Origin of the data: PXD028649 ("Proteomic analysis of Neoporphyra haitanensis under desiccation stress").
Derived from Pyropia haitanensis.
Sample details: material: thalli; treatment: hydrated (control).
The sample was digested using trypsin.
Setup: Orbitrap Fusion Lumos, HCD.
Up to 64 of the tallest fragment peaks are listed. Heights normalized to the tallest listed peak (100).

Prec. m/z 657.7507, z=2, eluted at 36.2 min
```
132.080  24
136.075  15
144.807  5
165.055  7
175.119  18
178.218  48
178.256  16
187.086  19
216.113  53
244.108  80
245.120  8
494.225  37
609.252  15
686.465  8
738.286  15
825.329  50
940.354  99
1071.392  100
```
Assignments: 175.119: y1; 216.113: a2; 244.108: b2; 494.225: y4; 609.252: y5; 738.286: y6; 825.329: y7; 940.354: y8; 1071.392: y9
Matches:
  GWMDSEDGMMR	very high
Formula: C52H79N15O19S3 | Error: +2.3 ppm | Matched intensity: 76% | Order not fixed by the main ion series: G1-W2, G8-M10